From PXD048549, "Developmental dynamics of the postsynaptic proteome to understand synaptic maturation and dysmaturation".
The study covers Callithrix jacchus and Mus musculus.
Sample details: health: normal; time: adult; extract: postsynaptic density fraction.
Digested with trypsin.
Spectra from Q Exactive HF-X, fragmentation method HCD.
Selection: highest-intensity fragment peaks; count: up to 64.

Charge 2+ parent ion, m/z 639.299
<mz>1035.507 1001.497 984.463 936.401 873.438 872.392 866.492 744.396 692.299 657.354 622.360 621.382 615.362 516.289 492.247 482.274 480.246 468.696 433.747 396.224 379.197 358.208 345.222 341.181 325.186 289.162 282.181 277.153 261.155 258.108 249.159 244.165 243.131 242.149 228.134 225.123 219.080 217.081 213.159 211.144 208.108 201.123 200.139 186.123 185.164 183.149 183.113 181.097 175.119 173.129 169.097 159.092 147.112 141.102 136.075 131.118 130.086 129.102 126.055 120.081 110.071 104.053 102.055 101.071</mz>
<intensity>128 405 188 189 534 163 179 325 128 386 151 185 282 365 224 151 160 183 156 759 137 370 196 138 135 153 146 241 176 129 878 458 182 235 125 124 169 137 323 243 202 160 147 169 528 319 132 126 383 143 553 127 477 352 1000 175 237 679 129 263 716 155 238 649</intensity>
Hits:
* VIEPM[Oxidation]AC[Carboxymethyl]DGLR (confidence 90%)
Modified residues: oxidation on M5 and carboxymethylation on C7
Theoretical neutral mass: 1276.5792 Da
Matched intensity: 14%
Cleavages seen: 5 of 10
Stretches of unproven order: V1-I2, P4-M5, A6-D8, G9-L10
Labelled peaks:
175.119 → y(1)
345.222 → y(3)
692.299 → y(6)
936.401 → y(8)
468.696 → y(8)^2+
213.159 → b(2)
872.392 → y(8)-64
185.164 → a(2)
102.055 → Imm-E
104.053 → Imm-M